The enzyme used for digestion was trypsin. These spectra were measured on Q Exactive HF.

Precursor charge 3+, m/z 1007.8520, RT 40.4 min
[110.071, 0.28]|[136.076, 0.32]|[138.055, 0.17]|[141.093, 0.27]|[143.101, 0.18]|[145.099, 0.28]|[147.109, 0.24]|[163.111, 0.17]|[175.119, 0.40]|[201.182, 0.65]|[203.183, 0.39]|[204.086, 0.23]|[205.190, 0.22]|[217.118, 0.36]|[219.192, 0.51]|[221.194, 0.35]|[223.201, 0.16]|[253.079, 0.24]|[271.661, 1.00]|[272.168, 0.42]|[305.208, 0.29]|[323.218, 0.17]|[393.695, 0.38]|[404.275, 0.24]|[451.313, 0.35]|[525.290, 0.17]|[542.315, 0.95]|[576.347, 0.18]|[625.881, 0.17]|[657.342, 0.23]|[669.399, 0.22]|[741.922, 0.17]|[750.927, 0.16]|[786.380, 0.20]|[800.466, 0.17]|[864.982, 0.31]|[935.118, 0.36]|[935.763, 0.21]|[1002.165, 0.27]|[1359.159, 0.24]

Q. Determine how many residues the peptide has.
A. The peptide is 20 residues long.

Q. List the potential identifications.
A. (+304.21)-K(+304.21)EVGEVSYVEMFNDEN(+0.98)NRPR
Est. probability: 99%

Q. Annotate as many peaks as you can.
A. {"175.12": "y(1)", "272.17": "y(2)", "542.32": "y(4)", "271.66": "y(4)^2+", "657.34": "y(5)", "786.38": "y(6)", "393.70": "y(6)^2+", "576.35": "b(5)^2+", "625.88": "b(6)^2+", "669.40": "b(7)^2+", "750.93": "b(8)^2+", "800.47": "b(9)^2+", "864.98": "b(10)^2+", "525.29": "y(4)-17", "741.92": "b(8)-18^2+", "1002.17": "parent-17^3+", "136.08": "immonium Y"}

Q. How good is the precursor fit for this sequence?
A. Taking 1007.8447 as the calculated m/z, the error equals +7.2 ppm.

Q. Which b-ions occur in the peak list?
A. b5, b6, b7, b8, b9 and b10.

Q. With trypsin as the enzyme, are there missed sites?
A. Cleavage was missed after K1, for a total of 1.

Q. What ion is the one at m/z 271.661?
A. The identity of the m/z 271.661 peak is y(4)^2+: the last 4 residues (NRPR), charge 2+.